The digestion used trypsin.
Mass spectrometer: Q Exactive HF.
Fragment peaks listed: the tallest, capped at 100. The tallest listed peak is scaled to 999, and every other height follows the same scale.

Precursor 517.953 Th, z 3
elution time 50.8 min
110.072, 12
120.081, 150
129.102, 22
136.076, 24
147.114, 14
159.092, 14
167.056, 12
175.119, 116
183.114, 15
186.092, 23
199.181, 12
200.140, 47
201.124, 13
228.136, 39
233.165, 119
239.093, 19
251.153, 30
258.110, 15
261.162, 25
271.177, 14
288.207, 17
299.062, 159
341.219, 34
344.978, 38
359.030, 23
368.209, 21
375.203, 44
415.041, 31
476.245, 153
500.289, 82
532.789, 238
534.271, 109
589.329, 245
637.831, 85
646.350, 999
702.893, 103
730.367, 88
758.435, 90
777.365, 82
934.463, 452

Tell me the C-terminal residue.
Residue: arginine (R).

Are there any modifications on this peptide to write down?
The answer is no.

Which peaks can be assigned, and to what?
120.081 → Imm-F
175.119 → y(1)
200.140 → int LN-28
228.136 → int LN
233.165 → a(2)
261.162 → b(2)
341.219 → int LNL
375.203 → b(3)
476.245 → y(8)(2+)
532.789 → y(9)(2+)
534.271 → y(4)
589.329 → y(10)(2+)
637.831 → y(11)-17(2+)
646.350 → y(11)(2+)
702.893 → y(12)(2+)
730.367 → y(6)-17
934.463 → y(8)-17

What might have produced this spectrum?
FLNLLGFGRPFDR
Confidence in the match: 0.99
Close rivals: none found

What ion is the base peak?
That peak, m/z 646.350, is y(11)(2+): the last 11 residues (NLLGFGRPFDR), charge 2+.

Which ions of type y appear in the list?
y1, y4, y8, y9, y10, y11 and y12.

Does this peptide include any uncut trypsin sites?
Missed sites: 0.